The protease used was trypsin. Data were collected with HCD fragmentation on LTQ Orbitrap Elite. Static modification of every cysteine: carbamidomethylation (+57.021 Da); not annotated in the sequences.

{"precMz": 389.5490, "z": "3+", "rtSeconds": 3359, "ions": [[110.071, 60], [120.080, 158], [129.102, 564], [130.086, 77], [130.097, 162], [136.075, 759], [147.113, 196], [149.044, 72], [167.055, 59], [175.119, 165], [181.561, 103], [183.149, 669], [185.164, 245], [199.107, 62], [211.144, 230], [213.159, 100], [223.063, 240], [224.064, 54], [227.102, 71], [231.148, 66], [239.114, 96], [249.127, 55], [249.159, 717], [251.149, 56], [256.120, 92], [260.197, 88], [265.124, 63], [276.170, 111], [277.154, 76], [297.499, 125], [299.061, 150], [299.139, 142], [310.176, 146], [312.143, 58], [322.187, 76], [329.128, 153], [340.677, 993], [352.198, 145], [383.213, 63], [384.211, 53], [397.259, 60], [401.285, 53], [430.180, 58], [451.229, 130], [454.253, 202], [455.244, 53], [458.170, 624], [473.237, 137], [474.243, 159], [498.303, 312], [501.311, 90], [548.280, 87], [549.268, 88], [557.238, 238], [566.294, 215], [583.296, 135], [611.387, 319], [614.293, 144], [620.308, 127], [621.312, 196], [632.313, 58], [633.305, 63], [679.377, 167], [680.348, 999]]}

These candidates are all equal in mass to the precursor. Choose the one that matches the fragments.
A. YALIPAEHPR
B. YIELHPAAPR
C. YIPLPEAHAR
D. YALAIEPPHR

C, namely YIPLPEAHAR. The b and y ion matches total 1 for A, 2 for B, 7 for C and 1 for D.

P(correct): 0.99
Marked peaks:
immonium H 110.07
immonium Y 136.08
y1 175.12
a2 249.16
b2 277.15
y8 3+ 297.50
y6 2+ 340.68
y3 383.21
y4 454.25
y5 583.30
y6 680.35